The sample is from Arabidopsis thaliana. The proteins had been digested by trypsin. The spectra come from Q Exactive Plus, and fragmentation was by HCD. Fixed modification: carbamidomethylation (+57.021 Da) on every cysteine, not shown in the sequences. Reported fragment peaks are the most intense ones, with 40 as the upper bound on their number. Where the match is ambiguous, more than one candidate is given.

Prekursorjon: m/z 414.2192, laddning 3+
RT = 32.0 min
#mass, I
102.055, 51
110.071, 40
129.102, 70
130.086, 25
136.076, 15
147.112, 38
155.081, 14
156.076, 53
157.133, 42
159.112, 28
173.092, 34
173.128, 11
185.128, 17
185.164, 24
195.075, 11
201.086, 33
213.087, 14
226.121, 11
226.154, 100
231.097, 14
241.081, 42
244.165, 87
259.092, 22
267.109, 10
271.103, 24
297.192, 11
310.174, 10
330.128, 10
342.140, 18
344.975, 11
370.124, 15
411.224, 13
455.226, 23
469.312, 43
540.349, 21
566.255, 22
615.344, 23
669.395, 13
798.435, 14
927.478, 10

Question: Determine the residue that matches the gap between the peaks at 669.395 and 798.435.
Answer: A residue mass of 129.043, that of glutamate (E), matches the observed gap of 129.040.

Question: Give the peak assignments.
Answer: 102.055 [imm E] | 129.102 [y1-H2O] | 130.086 [y1-NH3] | 147.112 [y1] | 157.133 [a2] | 185.128 [b2] | 226.154 [y2-H2O] | 244.165 [y2] | 297.192 [internal APK] | 330.128 [internal AEE] | 469.312 [y4] | 540.349 [y5] | 669.395 [y6] | 798.435 [y7] | 927.478 [y8]

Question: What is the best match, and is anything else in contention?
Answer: {"LAEEEEAPKPK": "99%"}

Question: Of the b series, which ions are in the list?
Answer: b2.